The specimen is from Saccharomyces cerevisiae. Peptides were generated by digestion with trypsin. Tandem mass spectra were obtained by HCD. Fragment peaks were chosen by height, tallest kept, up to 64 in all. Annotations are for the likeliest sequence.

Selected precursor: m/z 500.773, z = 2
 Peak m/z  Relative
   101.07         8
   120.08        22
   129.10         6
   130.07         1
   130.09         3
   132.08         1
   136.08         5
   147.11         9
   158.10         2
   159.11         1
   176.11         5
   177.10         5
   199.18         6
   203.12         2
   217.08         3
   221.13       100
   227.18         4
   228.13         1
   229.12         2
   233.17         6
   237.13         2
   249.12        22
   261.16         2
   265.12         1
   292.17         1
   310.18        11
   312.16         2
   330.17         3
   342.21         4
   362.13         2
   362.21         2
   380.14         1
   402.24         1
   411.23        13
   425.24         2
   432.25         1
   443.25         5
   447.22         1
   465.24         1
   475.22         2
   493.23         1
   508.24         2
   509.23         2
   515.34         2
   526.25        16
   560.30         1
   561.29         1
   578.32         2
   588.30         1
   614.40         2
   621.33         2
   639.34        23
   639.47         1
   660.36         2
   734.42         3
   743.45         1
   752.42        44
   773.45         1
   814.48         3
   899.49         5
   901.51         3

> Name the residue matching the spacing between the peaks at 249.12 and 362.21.
It works out to 113.09, which fits leucine or isoleucine (L/I) (residue mass 113.08).

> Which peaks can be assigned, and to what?
y1 147.11, y2 310.18, y3 411.23, y4 526.25, y5 639.34, y6 752.42, y7 899.49, b2 249.12, b3 362.21, y1-H2O 129.10, y1-NH3 130.09, y2-H2O 292.17, y4-H2O 508.24, y4-NH3 509.23, y5-H2O 621.33, y6-H2O 734.42, a2 221.13, int LI-CO 199.18, int DT 217.08, int LI 227.18, int ID 229.12, int FL-CO 233.17, int TY-CO 237.13, int FL 261.16, int TY 265.12, int IDT-H2O 312.16, int IDT 330.17, int LID 342.21, int DTY-H2O 362.13, int DTY 380.14, int LIDT 443.25, int IDTY 493.23, immonium F 120.08, immonium Y 136.08

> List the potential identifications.
TFLIDTYK
ID confidence: 0.99

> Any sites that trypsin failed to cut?
Missed cleavages: none.

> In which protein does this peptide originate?
Large ribosomal subunit protein uL10m (MRPL11, P36521), residues 51 to 58.

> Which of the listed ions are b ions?
b2 and b3.

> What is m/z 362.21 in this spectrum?
mz=362.21; ion=b3; description=the first 3 residues (TFL), charge 1+